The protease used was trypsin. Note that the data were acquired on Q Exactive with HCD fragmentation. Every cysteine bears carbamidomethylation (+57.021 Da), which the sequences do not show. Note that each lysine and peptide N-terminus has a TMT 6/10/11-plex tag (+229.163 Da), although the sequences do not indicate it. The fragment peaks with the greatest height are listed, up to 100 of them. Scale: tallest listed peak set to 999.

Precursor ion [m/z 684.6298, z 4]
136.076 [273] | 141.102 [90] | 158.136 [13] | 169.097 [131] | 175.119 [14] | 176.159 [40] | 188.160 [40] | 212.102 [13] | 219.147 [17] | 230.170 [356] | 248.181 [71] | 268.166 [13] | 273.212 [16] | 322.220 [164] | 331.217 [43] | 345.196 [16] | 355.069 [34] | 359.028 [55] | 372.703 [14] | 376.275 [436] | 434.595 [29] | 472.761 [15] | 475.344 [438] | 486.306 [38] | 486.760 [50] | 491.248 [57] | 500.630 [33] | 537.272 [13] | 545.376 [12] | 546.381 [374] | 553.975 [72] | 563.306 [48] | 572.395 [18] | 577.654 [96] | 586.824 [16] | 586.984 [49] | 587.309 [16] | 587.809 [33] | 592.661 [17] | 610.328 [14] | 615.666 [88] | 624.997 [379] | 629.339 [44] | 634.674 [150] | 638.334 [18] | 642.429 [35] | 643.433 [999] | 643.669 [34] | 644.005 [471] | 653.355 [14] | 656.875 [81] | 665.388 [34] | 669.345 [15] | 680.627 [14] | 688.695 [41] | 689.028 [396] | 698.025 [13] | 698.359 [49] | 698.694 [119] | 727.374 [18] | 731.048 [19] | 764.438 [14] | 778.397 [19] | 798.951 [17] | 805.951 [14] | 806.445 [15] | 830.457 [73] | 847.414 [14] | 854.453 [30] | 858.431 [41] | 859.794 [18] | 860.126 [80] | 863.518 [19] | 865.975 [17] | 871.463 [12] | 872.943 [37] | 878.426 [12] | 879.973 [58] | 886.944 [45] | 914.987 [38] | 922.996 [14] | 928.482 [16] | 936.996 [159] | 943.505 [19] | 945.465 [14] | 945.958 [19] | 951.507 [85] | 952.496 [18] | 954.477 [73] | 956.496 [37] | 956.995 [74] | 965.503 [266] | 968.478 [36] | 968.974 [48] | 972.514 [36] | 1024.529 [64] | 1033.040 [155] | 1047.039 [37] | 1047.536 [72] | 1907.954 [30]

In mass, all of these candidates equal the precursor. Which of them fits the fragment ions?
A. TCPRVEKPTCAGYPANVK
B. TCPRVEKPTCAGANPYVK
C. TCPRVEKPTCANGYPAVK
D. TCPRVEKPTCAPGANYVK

C - TCPRVEKPTCANGYPAVK.

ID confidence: 0.99
Identified fragments: y1 (376.275), y2 (475.344), y3 (546.381), y4 (643.433), y4++ (322.220), y6 (863.518), b1 (331.217), b2 (491.248), b4++ (372.703), b6 (972.514), b6++ (486.760), b7++ (665.388), b9++ (764.438), b10+++ (563.306), b11++ (879.973), b11+++ (586.984), b12++ (936.996), b12+++ (624.997), b13++ (965.503), b13+++ (644.005), b14++ (1047.039), b14+++ (698.359), b4-NH3 (727.374), b7-NH3++ (656.875), b11-NH3++ (871.463), b12-NH3++ (928.482), b13-H2O++ (956.496), b13-NH3++ (956.995), PA-CO internal (141.102), PA internal (169.097), PAV internal (268.166), Y immonium (136.076), cleaved tag (230.170), b14+++ 13C (698.694), b14++ 13C (1047.536)